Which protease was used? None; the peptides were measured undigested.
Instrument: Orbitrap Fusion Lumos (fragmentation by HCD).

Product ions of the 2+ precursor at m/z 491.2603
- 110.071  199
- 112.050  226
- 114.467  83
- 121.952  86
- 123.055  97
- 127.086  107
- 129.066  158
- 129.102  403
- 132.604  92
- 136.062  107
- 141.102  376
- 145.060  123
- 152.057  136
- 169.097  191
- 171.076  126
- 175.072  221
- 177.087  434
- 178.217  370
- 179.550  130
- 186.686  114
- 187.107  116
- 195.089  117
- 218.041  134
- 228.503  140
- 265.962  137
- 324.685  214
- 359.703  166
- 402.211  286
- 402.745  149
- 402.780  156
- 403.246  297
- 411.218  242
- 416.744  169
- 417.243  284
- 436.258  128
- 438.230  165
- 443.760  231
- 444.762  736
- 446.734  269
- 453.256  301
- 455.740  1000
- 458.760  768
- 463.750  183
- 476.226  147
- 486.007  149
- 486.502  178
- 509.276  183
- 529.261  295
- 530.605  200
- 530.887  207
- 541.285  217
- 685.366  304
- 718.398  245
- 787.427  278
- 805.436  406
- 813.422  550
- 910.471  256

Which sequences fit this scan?
APQRPPASSA
Confidence in the match: 99%

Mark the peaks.
| m/z | ion |
|---|---|
| 141.102 | a2 |
| 169.097 | b2 |
| 177.087 | y2 |
| 359.703 | b7++ |
| 446.734 | b9++ |
| 453.256 | b4 |
| 455.740 | y9++ |
| 529.261 | y6 |
| 685.366 | y7 |
| 718.398 | b7 |
| 787.427 | b8-H2O |
| 805.436 | b8 |
| 813.422 | y8 |
| 910.471 | y9 |

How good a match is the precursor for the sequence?
The theoretical m/z is 491.2592, which gives an error of +2.1 ppm.

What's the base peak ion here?
Peak m/z 455.740 -> y9++: the last 9 residues (PQRPPASSA), charge 2+.

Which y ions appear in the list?
y2, y6, y7, y8 and y9.

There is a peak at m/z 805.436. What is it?
m/z 805.436 is b8: the first 8 residues (APQRPPAS), charge 1+.